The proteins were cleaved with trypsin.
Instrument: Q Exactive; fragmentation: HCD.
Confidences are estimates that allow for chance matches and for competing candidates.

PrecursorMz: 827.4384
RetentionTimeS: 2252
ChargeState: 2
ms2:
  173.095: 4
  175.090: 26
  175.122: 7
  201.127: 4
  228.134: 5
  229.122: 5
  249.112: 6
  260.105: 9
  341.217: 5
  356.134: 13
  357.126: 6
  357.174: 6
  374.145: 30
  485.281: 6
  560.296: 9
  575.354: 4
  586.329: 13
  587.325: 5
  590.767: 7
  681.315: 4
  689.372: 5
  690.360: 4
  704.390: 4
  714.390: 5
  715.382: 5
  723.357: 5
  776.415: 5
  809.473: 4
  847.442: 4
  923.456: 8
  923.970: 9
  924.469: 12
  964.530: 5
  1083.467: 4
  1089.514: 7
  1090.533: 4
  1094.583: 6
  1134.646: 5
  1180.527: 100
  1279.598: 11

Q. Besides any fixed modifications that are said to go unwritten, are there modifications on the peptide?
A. No, nothing to report.

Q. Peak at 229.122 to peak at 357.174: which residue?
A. Peak-to-peak difference 128.052; matches glutamine (Q), residue mass 128.059.

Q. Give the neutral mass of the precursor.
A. 1652.862 Da [(m/z − 1.00728) × 2].

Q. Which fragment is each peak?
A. y5 (560.296) | b3 (357.174) | b9 (1094.583) | y2 (249.112) | y8 (964.530) | y10 (1134.646) | b10-H2O++ (587.325) | b2 (229.122) | y6 (723.357) | y12-H2O++ (704.390) | a2 (201.127)

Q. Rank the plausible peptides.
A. LDQYGILKYPLTTE
Estimated confidence: very strong, 99%

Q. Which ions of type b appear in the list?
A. b2, b3 and b9.

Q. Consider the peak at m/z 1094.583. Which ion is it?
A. m/z 1094.583 is identified as b9, representing the first 9 residues (LDQYGILKY), charge 1+.

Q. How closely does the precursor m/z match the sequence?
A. With a calculated m/z of 827.4403, the error comes to -2.4 ppm.